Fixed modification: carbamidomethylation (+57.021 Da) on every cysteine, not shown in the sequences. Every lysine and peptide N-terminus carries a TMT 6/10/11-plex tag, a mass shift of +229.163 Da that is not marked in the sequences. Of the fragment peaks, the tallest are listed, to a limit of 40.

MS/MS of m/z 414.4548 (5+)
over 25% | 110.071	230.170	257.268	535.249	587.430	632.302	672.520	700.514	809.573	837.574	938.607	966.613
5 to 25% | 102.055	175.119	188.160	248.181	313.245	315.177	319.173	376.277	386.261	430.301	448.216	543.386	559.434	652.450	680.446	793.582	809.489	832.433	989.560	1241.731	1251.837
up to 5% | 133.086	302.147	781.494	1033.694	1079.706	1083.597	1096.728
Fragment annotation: imm. E = 102.055, imm. H = 110.071, y(1) = 175.119, tag ion = 230.170, y(3)-NH3 = 302.147, y(3) = 319.173, y(4) = 448.216, y(5) = 535.249, a(1) = 559.434, b(1) = 587.430, y(6) = 632.302, a(2) = 672.520, b(2) = 700.514, a(3) = 809.573, b(3) = 837.574, b(4) = 966.613, y(7) = 989.560, b(5) = 1079.706
Call: KLHELKPSEGSR, probability 0.99
Chemical formula: C83[13C]12H161N22[15N]3O25; Mass error: -1.6 ppm; Explained intensity: 71%; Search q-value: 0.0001; Protein: Large ribosomal subunit protein uL15 (rplO, P19946); Protein positions: 2-13; Taxon: Bacillus subtilis; Observed mass: 2067.238 Da; Order not shown by the fragments: G10-S11

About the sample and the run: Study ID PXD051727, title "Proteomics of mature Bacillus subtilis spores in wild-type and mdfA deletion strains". Organism(s): Bacillus subtilis PY79. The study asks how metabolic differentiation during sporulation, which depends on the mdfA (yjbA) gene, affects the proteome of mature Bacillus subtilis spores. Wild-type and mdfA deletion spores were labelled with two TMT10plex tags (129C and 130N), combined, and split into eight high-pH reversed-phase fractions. Sample conditions: strain: PY79; material: mature spores; extract: high pH reversed-phase peptide fraction; fraction: 6. Cleavage enzyme: trypsin. Spectra from Orbitrap Fusion.